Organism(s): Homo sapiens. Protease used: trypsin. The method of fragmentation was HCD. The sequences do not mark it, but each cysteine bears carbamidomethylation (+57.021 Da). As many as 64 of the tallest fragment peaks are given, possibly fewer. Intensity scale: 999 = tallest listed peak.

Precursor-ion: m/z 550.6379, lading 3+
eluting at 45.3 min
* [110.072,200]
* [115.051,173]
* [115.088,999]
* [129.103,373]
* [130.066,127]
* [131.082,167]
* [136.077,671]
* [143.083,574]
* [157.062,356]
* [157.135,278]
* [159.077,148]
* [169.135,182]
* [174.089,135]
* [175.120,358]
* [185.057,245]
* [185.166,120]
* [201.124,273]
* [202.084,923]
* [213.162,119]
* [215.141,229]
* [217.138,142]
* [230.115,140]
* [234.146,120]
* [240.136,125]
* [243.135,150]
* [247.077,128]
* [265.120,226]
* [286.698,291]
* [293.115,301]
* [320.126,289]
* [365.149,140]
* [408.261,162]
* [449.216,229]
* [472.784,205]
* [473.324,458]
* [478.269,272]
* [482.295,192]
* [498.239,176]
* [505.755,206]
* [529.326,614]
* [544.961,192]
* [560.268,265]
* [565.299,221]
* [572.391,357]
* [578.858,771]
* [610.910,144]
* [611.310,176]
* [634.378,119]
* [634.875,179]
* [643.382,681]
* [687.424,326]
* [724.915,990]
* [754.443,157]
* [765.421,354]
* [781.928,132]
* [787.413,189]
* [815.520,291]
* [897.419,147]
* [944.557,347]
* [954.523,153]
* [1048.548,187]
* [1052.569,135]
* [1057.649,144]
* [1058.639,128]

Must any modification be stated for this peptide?
No, none to report.

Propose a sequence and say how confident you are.
SNYEVLEKDVGLKR (very strong)

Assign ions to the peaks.
Y immonium: 136.077
a2: 174.089
y1: 175.120
b2-NH3: 185.057
int. VL-CO: 185.166
b2: 202.084
int. VL: 213.162
int. LE-CO: 215.141
int. LE: 243.135
int. YE-CO: 265.120
y5++: 286.698
int. YE: 293.115
b3: 365.149
y7++: 408.261
y8++: 472.784
y4: 473.324
y9++: 529.326
precursor-NH3+++: 544.961
y5: 572.391
y10++: 578.858
y11-H2O++: 634.378
y11-NH3++: 634.875
y11++: 643.382
y6: 687.424
y12++: 724.915
y13++: 781.928
y7: 815.520
y8: 944.557
y9: 1057.649

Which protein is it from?
Focal adhesion kinase 1 (PTK2, Q05397), residues 192 to 205.

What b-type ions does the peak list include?
b2 and b3.